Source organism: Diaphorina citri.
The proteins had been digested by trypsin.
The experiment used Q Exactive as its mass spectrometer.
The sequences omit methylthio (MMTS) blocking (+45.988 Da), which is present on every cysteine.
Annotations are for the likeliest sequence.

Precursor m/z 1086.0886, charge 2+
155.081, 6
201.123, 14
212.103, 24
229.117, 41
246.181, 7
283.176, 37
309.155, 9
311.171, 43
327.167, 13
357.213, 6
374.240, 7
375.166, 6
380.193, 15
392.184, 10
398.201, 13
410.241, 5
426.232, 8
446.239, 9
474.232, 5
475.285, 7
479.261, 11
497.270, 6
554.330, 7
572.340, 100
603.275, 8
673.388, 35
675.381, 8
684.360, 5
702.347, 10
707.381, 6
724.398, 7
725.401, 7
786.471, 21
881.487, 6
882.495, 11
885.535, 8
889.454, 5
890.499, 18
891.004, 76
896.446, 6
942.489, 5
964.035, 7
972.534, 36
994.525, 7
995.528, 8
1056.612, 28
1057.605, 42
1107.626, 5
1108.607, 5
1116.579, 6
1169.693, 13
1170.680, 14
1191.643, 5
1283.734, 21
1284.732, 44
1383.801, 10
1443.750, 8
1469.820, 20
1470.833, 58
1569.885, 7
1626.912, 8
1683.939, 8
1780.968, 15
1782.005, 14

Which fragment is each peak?
ion	m/z
y2 +VK	246.18
y3 +Q	374.24
y4 +T	475.29
y5 +P	572.34
y6 +T	673.39
y7 +L	786.47
y8 +V	885.54
y10 +GN	1056.61
y11 +L	1169.69
y12 +N	1283.73
y14 +SV	1469.82
y18 2+	890.50
b2 +VE	229.12
b3 +Y	392.18
b6 +PGG	603.28
b7 +V	702.35
y3-NH3	357.21
y5-H2O	554.33
y18-H2O 2+	881.49
a2	201.12
int PGG	212.10
int PTQ-H2O	309.16
int PGGV	311.17
int PTQ	327.17
int YPGG	375.17
int PGGVS	398.20
int PTQV	426.23
int PGGVSV	497.27

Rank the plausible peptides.
VEYPGGVSVNLGNVLTPTQVK
How sure: 99%
Competing matches: none found

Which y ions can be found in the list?
y2, y3, y4, y5, y6, y7, y8, y10, y11, y12, y14 and y18.

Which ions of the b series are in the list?
b2, b3, b6 and b7.

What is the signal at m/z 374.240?
The signal at m/z 374.240 is annotated y3: the last 3 residues (QVK), charge 1+.